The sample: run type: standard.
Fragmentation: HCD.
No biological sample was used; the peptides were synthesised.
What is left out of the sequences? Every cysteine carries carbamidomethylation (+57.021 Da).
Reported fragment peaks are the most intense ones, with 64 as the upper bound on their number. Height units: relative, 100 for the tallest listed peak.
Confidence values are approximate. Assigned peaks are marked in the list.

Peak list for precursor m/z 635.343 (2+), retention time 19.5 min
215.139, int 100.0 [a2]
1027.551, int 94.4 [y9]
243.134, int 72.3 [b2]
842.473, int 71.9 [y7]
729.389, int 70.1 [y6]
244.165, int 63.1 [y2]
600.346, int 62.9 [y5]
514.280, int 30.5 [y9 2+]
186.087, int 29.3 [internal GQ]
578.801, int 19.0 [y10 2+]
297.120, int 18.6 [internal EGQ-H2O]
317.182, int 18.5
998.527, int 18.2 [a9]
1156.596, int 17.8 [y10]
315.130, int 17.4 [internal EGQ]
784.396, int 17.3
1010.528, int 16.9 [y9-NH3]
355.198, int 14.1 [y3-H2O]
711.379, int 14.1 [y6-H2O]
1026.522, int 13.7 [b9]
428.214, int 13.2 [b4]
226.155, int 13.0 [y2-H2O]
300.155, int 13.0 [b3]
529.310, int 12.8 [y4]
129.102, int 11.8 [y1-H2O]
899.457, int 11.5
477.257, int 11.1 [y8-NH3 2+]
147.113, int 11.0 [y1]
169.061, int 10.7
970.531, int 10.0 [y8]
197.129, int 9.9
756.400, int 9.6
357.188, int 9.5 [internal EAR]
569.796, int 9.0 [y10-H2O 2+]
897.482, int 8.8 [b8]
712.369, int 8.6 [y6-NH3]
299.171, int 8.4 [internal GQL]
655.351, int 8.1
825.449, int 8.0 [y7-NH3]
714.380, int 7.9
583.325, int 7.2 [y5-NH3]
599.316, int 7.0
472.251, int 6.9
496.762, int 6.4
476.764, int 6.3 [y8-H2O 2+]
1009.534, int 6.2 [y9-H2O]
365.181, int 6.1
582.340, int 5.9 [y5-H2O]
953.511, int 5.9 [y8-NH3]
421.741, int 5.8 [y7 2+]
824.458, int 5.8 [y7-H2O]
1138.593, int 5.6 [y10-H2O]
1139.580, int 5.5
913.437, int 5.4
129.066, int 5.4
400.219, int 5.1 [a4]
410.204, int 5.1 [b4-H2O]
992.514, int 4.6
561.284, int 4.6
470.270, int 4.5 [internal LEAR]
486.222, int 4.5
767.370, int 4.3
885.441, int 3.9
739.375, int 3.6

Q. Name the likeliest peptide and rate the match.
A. LEGQLEAREPK
Confidence: very high
Other contenders: nothing close